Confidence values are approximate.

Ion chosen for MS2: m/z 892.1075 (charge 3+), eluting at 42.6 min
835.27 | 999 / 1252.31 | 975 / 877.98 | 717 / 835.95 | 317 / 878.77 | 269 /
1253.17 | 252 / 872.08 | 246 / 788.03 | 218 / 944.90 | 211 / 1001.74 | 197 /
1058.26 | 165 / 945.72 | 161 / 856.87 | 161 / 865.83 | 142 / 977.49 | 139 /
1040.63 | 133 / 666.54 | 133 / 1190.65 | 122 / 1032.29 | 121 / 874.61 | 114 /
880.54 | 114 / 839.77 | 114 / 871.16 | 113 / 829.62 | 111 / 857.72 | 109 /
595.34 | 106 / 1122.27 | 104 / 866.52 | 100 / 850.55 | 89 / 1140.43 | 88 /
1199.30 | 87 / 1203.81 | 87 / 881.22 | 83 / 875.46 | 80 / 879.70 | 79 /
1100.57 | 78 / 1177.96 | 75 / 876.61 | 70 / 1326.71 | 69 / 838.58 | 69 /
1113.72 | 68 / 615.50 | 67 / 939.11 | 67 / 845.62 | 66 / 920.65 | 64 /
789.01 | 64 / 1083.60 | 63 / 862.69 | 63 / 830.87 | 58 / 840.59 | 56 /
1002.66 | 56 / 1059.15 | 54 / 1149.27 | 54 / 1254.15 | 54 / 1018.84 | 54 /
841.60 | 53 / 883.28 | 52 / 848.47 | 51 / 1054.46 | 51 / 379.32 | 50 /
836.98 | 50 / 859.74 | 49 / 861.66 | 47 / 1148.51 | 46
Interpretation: [+43.0058]-KPYQLIAQDNEPEKPVADSETKM (prob. 85%)
Molecular formula: C115H184N30O41S; Calculated mass: 2673.2956 Da; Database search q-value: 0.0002; Neutral mass: 2673.301 Da
What each peak is: 379.32 [y3], 595.34 [y5], 666.54 [y12²⁺], 788.03 [y14²⁺], 835.27 [y22³⁺], 845.62 [y15²⁺], 880.54 [y8], 944.90 [y17²⁺], 977.49 [y9], 1001.74 [y18²⁺], 1040.63 [b18²⁺], 1058.26 [y19²⁺], 1083.60 [b9-NH3], 1100.57 [b9], 1122.27 [y20²⁺], 1199.30 [b21²⁺], 1203.81 [y21²⁺], 1252.31 [y22²⁺], 1326.71 [b11-NH3]

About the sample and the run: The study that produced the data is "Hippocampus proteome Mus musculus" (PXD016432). Organism of origin: Mus musculus. enzyme=trypsin. Instrument: Orbitrap Fusion ETD; fragmentation: CID. MS2 resolution: low (0.5 m/z tolerance).